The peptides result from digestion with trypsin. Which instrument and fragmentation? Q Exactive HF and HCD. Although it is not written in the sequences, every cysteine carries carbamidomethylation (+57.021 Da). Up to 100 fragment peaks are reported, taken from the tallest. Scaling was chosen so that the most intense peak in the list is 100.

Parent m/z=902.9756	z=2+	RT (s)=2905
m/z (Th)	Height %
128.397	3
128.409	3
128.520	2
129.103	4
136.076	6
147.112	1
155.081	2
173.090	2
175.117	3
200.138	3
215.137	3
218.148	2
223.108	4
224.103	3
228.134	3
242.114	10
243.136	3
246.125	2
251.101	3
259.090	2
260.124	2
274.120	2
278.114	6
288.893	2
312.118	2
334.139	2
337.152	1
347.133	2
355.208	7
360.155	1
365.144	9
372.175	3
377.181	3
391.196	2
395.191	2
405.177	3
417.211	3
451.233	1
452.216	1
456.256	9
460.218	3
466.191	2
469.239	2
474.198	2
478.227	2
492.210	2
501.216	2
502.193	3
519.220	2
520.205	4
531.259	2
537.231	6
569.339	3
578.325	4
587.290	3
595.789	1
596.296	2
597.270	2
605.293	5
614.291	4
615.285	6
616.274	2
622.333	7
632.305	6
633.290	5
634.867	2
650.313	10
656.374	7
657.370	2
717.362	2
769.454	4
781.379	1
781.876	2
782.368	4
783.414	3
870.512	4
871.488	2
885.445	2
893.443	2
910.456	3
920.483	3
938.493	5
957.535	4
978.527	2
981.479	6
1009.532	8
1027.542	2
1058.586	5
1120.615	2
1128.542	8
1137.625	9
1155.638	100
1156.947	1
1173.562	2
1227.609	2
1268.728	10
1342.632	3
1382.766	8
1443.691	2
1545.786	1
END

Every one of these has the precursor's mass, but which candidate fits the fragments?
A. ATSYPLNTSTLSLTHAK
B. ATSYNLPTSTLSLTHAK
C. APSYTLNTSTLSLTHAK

Candidate B. Looking at matched b and y ions, we get 13 for A, 19 for B and 10 for C.

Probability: 99%
Ions assigned: 129.103 = y(1)-H2O, 136.076 = Y immonium, 147.112 = y(1), 155.081 = b(2)-H2O, 173.090 = b(2), 200.138 = y(2)-H2O, 215.137 = internal-TL, 218.148 = y(2), 223.108 = internal-SY-CO, 228.134 = internal-NL, 242.114 = b(3)-H2O, 251.101 = internal-SY, 260.124 = b(3), 278.114 = internal-YN, 347.133 = internal-SYN-H2O, 355.208 = y(3), 365.144 = internal-SYN, 391.196 = internal-YNL, 405.177 = b(4)-H2O, 456.256 = y(4), 466.191 = internal-TSYN, 478.227 = internal-SYNL, 519.220 = b(5)-H2O, 520.205 = b(5)-NH3, 537.231 = b(5), 569.339 = y(5), 578.325 = y(11)²⁺, 632.305 = b(6)-H2O, 633.290 = b(6)-NH3, 634.867 = y(12)²⁺, 650.313 = b(6), 656.374 = y(6), 769.454 = y(7), 870.512 = y(8), 957.535 = y(9), 1058.586 = y(10), 1137.625 = y(11)-H2O, 1155.638 = y(11), 1268.728 = y(12), 1382.766 = y(13)